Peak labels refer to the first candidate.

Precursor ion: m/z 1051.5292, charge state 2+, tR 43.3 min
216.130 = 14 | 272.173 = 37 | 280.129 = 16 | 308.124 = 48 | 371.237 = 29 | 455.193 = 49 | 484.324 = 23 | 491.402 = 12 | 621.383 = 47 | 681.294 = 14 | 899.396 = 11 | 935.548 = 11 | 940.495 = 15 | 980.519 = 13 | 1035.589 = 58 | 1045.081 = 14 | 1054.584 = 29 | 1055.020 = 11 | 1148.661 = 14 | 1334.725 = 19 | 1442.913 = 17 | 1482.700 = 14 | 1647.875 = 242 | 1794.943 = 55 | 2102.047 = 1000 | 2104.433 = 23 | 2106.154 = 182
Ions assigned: 272.173 is y2 +PR | 371.237 is y3 +V | 484.324 is y4 +L | 621.383 is y5 +H | 1035.589 is y8 +WEV | 1148.661 is y9 +L | 1334.725 is y10 +W | 1647.875 is y13 +PES | 1794.943 is y14 +F | 308.124 is b2 +(cam)-SY | 455.193 is b3 +F | 681.294 is b5 +PE | 280.129 is a2 | 2102.047 is prec
Leading candidate: (cam)-SYFPESWLWEVHLVPR
Assignment confidence: likely
Could also be: none
Neutral mass: 2101.044 Da

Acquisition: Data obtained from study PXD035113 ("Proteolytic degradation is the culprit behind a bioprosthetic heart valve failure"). The sample was sourced from Homo sapiens. Protease used: trypsin. Which instrument? maXis.